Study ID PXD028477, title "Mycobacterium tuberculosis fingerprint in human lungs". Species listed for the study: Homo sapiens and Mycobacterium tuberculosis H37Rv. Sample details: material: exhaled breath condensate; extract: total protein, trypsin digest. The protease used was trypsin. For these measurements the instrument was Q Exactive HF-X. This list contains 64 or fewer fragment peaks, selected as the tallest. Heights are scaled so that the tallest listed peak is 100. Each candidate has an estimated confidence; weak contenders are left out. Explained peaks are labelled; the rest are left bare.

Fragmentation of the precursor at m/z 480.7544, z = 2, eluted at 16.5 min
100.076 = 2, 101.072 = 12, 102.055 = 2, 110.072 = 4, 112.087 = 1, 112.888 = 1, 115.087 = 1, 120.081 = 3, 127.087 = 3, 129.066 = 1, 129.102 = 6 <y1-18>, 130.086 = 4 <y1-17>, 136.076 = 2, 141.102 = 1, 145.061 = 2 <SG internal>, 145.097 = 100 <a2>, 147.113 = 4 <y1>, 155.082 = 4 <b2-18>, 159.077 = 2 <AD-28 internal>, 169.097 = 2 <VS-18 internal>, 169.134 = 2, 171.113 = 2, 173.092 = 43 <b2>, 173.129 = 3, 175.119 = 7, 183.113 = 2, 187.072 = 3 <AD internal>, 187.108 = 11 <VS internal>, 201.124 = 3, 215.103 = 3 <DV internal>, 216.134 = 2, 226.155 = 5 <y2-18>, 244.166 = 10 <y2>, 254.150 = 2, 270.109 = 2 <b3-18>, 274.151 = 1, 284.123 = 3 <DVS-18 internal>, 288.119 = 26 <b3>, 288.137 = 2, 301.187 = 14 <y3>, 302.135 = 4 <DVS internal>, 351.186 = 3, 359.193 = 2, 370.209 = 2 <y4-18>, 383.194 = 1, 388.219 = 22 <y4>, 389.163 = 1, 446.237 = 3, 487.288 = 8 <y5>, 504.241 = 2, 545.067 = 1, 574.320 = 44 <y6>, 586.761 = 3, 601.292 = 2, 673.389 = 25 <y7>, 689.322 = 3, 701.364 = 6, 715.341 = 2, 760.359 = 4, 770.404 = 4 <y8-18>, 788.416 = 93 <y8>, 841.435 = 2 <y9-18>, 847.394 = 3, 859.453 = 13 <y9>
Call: TADVSVSGPK
Confidence: 99%
Modifications: none; Molecular formula: C40H69N11O16; Intensity explained: 83%; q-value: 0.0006; Protein match: Low molecular weight antigen MTB12 (mtb12, P9WIN7); Position in protein: 126-135; Organism: Mycobacterium tuberculosis; Neutral mass: 959.494 Da; Cleavage: one end was not made by the enzyme